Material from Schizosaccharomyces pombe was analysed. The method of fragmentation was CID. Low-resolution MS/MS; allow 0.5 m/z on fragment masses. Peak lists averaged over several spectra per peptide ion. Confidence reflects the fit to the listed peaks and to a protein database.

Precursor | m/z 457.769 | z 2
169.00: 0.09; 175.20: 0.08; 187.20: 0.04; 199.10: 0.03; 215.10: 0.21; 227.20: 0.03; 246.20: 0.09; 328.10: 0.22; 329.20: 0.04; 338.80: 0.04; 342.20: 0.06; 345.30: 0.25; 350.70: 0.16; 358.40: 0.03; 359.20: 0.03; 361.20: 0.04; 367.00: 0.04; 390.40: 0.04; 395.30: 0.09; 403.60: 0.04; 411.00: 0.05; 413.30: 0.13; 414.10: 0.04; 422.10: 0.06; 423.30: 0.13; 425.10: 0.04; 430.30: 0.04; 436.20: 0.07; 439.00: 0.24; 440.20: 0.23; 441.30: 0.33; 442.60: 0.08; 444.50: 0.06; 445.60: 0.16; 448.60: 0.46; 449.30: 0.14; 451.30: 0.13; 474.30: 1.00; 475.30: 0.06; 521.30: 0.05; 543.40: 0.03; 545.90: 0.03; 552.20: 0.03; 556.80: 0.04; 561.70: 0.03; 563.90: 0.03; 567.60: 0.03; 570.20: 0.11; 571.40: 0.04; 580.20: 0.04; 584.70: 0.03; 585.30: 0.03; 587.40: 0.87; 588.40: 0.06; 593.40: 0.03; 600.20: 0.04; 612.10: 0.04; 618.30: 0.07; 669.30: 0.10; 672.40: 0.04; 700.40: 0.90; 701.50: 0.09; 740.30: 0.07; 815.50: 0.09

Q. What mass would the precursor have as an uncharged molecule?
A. 913.523 Da, where the mass equals 2 times (m/z − 1.00728).

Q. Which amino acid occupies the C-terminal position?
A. Residue: arginine (R).

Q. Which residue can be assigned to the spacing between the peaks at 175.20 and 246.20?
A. The gap comes to 71.00. The residue that fits is alanine (A), residue mass 71.04.

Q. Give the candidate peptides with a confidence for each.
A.
1. VDILEVAR: confident

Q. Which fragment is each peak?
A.
175.20,y1
246.20,y2
345.30,y3
474.30,y4
587.40,y5
700.40,y6
350.70,y6++
815.50,y7
215.10,b2
328.10,b3
441.30,b4
570.20,b5
669.30,b6
423.30,b4-H2O
187.20,a2
413.30,a4
448.60,p-H2O++
475.30,y4 M+1
588.40,y5 M+1
701.50,y6 M+1

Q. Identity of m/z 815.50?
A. For m/z 815.50, the assignment is y7: the last 7 residues (DILEVAR), charge 1+.

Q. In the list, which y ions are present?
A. y1, y2, y3, y4, y5, y6 and y7.

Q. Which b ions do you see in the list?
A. b2, b3, b4, b5 and b6.